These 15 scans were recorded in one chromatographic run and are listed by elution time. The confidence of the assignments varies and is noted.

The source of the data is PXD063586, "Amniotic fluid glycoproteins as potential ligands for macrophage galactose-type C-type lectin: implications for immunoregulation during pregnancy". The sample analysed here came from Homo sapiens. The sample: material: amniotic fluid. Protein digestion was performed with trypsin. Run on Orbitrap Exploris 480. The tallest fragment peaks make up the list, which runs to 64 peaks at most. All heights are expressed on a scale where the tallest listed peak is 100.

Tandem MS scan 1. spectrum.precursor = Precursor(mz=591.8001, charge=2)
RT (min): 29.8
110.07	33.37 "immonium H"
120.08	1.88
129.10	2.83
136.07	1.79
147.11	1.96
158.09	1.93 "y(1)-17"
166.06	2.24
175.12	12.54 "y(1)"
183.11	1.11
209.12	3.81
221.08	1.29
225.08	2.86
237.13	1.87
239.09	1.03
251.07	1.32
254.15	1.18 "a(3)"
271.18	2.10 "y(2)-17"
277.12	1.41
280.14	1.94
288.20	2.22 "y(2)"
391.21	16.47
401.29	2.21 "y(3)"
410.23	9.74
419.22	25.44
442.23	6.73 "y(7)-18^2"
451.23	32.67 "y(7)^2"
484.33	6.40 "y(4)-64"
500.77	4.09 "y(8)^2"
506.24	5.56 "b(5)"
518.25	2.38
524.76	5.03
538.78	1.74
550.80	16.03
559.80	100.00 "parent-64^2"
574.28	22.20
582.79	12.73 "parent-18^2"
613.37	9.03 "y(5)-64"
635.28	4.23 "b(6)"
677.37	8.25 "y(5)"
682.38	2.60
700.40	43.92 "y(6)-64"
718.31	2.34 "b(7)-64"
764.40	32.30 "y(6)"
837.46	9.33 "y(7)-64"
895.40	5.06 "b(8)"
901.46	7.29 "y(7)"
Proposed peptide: (-17.03)-QAVHSEM(+15.99)LLR
P(correct): 99%
Calculated monoisotopic mass: 1181.5863 Da; Neutral mass: 1181.586 Da

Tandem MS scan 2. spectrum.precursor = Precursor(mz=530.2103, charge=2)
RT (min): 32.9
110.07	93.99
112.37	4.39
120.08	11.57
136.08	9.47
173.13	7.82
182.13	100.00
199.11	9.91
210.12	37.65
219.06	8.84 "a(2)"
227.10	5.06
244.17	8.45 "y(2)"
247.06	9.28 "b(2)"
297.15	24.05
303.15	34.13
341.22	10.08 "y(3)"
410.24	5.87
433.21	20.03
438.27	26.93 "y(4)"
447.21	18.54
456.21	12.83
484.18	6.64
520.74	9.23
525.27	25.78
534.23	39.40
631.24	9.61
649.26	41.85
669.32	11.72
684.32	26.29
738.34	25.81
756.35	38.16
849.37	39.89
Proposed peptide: C(+45.99)PEPC(+45.99)PPPK
P(correct): 90%
Calculated monoisotopic mass: 1058.4058 Da; Neutral mass: 1058.406 Da

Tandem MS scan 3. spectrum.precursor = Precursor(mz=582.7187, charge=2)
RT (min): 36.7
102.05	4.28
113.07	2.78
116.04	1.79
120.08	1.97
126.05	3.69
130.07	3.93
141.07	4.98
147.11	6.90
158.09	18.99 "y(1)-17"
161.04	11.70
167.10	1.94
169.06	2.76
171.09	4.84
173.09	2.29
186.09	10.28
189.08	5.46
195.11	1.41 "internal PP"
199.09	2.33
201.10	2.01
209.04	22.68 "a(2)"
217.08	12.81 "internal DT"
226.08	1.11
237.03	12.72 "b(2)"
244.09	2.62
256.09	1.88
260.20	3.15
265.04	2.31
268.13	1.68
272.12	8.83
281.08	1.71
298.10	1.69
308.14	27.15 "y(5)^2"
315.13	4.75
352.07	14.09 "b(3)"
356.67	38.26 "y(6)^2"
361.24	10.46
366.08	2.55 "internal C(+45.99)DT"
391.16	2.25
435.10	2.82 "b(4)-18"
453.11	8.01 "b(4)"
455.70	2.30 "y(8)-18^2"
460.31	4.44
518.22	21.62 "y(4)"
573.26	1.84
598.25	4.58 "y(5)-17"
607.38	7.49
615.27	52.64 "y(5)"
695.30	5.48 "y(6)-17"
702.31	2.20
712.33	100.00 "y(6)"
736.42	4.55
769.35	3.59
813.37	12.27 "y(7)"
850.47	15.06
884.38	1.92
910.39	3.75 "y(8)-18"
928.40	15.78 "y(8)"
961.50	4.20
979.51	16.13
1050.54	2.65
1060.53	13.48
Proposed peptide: SC(+45.99)DTPPPC(+45.99)PR
P(correct): 99%
Calculated monoisotopic mass: 1163.4232 Da; Neutral mass: 1163.423 Da

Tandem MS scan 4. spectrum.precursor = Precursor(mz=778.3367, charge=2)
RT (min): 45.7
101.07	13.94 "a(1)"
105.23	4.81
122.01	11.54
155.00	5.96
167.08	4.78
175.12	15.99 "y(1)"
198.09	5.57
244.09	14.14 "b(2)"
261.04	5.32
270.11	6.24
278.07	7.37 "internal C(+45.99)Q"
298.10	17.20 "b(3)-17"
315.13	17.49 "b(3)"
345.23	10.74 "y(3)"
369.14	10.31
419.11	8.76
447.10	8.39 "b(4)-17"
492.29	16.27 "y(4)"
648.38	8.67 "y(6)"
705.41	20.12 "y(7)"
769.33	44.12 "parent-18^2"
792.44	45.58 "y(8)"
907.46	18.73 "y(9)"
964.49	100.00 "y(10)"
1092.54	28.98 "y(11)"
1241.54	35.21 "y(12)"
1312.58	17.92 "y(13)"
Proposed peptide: QDAC(+45.99)QGDSGGVFAVR
P(correct): 99%
Calculated monoisotopic mass: 1554.6555 Da; Neutral mass: 1554.659 Da

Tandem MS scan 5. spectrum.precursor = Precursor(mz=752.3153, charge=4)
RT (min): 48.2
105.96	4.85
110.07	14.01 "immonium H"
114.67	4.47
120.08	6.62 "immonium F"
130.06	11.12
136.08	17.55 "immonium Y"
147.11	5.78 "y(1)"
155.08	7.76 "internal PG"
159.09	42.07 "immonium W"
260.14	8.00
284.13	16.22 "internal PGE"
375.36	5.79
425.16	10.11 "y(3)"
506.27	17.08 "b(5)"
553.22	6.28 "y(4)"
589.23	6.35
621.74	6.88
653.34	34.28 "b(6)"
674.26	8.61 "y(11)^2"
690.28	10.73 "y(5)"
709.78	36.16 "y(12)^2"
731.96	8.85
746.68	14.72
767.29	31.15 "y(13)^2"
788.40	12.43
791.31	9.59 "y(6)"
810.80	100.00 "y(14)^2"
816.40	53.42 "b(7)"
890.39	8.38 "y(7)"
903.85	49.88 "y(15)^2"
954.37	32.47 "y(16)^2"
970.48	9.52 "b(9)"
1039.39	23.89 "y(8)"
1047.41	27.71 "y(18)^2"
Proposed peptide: SPAHLFYPGETWSDAGNHC(+45.99)VTHQC(+45.99)EK
P(correct): 99%
Calculated monoisotopic mass: 3005.2353 Da; Neutral mass: 3005.232 Da

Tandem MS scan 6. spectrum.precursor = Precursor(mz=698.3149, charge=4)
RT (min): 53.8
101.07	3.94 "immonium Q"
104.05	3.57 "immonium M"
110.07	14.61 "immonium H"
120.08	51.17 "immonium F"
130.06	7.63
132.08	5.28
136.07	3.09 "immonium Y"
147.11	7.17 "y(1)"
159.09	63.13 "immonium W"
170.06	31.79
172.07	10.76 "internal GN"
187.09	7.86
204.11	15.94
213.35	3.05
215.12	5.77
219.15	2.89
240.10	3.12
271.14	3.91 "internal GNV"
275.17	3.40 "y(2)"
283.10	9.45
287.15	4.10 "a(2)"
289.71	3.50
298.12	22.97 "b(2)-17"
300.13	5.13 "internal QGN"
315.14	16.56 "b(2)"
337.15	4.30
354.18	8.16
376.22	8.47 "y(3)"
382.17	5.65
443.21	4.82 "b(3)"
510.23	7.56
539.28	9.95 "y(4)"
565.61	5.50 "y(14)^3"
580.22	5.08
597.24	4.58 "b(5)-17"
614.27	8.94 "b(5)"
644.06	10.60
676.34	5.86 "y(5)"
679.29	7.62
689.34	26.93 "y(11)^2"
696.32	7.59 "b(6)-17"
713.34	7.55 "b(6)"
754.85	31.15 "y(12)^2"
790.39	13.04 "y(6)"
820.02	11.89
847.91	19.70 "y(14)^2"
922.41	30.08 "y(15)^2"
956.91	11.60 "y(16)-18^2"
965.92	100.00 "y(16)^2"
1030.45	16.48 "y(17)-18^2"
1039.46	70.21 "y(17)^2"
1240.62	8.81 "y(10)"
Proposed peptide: WQQGNVFSC(+45.99)SVMHEALHNHYTQK
P(correct): 99%
Calculated monoisotopic mass: 2789.2261 Da; Neutral mass: 2789.230 Da

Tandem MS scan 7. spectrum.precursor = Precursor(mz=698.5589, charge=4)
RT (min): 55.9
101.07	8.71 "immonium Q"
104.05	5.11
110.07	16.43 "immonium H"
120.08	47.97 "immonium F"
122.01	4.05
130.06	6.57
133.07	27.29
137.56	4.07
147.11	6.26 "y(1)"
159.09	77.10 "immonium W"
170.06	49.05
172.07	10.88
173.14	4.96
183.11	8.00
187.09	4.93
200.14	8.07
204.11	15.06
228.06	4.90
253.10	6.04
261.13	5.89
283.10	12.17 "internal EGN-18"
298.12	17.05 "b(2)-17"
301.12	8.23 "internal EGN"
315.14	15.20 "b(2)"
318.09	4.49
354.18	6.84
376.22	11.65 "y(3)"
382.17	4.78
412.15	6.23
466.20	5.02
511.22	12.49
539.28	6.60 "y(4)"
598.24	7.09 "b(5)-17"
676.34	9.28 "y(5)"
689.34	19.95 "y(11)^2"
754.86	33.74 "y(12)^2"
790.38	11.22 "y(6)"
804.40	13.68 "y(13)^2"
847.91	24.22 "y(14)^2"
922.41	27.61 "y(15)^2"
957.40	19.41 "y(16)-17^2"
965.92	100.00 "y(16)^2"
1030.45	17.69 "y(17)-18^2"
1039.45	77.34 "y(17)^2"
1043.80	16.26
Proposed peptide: WQEGNVFSC(+45.99)SVMHEALHNHYTQK
P(correct): 99%
Calculated monoisotopic mass: 2790.2101 Da; Neutral mass: 2790.206 Da

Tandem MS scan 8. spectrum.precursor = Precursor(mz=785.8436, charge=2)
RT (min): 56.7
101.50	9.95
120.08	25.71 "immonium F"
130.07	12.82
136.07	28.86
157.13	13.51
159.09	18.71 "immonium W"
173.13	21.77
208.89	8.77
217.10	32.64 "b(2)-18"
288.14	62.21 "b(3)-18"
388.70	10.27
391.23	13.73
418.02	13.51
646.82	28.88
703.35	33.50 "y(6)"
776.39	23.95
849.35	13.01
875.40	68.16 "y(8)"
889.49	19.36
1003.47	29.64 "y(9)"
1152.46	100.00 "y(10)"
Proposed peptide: FSAIC(+45.99)QGDGTWSPR
P(correct): 90%
Calculated monoisotopic mass: 1569.6704 Da; Neutral mass: 1569.673 Da

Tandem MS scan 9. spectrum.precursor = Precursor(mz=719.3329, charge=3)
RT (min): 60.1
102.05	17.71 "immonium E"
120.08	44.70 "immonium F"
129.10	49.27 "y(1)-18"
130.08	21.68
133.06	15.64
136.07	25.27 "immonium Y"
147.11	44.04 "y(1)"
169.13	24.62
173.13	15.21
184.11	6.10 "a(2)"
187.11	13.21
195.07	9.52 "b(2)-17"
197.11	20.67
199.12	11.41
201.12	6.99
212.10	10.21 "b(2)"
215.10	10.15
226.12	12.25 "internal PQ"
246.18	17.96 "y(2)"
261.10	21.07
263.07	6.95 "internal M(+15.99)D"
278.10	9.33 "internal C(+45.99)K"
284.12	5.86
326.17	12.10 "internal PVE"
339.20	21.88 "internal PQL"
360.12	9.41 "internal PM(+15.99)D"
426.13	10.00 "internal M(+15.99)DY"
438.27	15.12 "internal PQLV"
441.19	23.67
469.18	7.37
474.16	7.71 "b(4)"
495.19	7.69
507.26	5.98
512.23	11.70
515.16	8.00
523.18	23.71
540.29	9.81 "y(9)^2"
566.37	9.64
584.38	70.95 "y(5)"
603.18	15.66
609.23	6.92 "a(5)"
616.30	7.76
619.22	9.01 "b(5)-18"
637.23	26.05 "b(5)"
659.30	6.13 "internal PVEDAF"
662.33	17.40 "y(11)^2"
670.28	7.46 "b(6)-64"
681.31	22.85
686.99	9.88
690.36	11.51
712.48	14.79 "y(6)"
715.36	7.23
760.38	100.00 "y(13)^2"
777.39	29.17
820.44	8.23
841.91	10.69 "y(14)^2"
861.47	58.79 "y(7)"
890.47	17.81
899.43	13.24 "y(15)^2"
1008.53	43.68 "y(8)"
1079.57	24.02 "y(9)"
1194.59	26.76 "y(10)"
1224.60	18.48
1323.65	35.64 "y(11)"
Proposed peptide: NPM(+15.99)DYPVEDAFC(+45.99)KPQLVK
P(correct): 99%
Calculated monoisotopic mass: 2154.9788 Da; Neutral mass: 2154.977 Da

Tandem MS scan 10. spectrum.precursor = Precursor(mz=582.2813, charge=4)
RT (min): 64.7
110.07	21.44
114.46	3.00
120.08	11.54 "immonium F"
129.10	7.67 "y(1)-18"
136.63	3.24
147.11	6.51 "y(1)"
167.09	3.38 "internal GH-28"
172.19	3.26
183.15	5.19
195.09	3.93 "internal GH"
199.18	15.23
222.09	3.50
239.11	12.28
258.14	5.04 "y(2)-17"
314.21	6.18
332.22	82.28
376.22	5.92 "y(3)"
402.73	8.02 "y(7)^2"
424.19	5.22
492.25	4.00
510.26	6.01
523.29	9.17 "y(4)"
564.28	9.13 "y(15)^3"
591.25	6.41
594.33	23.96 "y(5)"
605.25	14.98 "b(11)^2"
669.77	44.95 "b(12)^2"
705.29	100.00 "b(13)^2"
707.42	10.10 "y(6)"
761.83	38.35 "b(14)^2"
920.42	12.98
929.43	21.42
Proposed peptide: KGDTFSC(+45.99)MVGHEALPLAFTQK
P(correct): 99%
Calculated monoisotopic mass: 2325.0956 Da; Neutral mass: 2325.096 Da

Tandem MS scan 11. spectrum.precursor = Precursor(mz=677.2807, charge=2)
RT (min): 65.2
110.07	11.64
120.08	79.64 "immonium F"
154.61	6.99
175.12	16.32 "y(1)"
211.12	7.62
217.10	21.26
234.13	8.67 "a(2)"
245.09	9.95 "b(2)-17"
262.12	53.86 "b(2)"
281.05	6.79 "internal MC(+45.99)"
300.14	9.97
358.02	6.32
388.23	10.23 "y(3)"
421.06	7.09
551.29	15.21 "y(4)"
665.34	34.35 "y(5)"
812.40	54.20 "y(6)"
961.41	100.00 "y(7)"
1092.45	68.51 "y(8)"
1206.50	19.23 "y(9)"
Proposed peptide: FNMC(+45.99)FNYNVR
P(correct): 99%
Calculated monoisotopic mass: 1352.5464 Da; Neutral mass: 1352.547 Da

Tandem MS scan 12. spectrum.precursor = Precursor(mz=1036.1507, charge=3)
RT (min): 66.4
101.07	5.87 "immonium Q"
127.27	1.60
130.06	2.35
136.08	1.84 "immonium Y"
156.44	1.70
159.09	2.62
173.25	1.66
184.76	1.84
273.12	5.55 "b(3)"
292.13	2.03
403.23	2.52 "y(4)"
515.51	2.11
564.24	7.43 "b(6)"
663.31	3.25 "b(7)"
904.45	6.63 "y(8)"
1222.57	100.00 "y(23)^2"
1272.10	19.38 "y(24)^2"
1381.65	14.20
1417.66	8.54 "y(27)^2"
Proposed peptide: SGQAGYVPC(+45.99)NILGEARPEDAGAPFEQAGQK
P(correct): 60%
Other possibilities: other - 40%
Neutral mass: 3105.430 Da

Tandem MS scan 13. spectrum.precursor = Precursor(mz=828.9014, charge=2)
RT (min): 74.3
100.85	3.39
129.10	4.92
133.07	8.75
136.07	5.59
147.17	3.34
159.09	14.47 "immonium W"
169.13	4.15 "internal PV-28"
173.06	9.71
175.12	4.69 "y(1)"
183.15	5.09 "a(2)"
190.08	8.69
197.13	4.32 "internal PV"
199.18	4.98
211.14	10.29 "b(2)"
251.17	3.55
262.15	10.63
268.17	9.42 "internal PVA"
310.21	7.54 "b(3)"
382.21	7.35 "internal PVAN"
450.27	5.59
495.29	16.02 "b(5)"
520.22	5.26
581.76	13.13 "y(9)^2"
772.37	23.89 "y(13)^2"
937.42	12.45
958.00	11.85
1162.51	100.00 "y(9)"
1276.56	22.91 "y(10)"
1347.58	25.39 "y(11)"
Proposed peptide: LPVANPQAC(+45.99)ENWLR
P(correct): 90%
Calculated monoisotopic mass: 1655.7912 Da; Neutral mass: 1655.788 Da

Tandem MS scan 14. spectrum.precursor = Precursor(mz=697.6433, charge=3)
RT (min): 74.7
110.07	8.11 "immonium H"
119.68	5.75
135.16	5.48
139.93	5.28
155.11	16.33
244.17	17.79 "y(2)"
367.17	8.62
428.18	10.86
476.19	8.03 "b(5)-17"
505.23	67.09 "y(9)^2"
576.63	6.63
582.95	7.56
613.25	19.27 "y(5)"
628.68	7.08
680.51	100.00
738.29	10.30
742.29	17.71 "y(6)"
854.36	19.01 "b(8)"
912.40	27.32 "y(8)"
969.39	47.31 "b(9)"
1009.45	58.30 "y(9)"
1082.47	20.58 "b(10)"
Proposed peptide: NPSGHC(+45.99)LVDLPGLEGC(+45.99)YPK
P(correct): 90%
Calculated monoisotopic mass: 2089.9094 Da; Neutral mass: 2089.908 Da

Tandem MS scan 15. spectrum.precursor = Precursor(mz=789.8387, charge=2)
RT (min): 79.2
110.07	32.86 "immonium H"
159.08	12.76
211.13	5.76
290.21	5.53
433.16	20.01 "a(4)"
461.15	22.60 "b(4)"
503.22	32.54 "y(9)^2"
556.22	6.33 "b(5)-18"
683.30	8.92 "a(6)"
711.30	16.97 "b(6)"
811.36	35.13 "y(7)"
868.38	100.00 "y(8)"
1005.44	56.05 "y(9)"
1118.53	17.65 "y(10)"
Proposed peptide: (-17.03)-QC(+45.99)SILHGPTFAAC(+45.99)R
P(correct): 90%
Calculated monoisotopic mass: 1577.6611 Da; Neutral mass: 1577.663 Da